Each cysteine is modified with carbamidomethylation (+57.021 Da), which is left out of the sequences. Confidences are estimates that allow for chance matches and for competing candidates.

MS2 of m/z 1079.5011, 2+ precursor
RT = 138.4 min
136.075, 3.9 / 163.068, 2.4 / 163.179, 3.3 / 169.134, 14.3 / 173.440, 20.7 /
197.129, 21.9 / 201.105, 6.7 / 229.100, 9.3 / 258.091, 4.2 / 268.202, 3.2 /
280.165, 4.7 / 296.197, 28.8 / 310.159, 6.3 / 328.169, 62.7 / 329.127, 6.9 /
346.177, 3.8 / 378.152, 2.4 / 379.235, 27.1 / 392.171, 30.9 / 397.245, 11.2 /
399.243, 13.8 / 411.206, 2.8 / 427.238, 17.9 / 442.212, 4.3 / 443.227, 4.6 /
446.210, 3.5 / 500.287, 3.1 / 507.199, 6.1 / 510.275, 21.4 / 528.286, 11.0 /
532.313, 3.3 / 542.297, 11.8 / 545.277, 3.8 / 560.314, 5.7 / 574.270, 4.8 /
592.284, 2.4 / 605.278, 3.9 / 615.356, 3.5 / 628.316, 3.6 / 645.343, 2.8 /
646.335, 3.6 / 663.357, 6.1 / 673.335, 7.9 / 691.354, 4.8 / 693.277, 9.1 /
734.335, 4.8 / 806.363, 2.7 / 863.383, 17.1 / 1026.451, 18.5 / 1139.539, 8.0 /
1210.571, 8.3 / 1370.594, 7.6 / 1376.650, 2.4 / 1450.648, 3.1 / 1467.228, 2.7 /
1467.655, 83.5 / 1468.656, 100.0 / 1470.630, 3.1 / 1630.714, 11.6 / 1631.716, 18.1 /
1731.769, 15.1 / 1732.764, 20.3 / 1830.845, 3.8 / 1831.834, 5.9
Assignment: MPVVTYPCALYGLWDCGR (almost certain, 99%)
Modifications: only the fixed ones
Molecular formula: C97H144N24O26S3
Calculated monoisotopic mass: 2156.9846 Da
Mass error: +1.4 ppm
Bonds covered: 14 of 17
Protein match: Tudor domain-containing protein 6 (Tdrd6, P61407)
Protein positions: 368-385
Species: Mus musculus
Residues the ladder does not order: M1-P2, C16-R18
Assigned peaks: 136.075 immonium Y | 169.134 int PV-CO | 197.129 int PV | 201.105 a2 | 229.100 b2 | 258.091 int PC | 296.197 int PVV | 310.159 b3-H2O | 328.169 b3 | 329.127 int PCA | 392.171 y3 | 397.245 int PVVT | 399.243 a4 | 427.238 b4 | 442.212 int PCAL | 500.287 a5 | 507.199 y4 | 510.275 b5-H2O | 528.286 b5 | 605.278 int PCALY | 663.357 a6 | 673.335 b6-H2O | 691.354 b6 | 693.277 y5 | 734.335 y12++ | 806.363 y6 | 863.383 y7 | 1026.451 y8 | 1139.539 y9 | 1210.571 y10 | 1370.594 y11 | 1467.655 y12 | 1468.656 y12 isotope | 1630.714 y13 | 1631.716 y13 isotope | 1731.769 y14 | 1732.764 y14 isotope | 1830.845 y15 | 1831.834 y15 isotope

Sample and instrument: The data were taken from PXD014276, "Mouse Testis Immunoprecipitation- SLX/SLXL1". The sample was taken from Mus musculus. enzyme=trypsin. Which fragmentation method? HCD.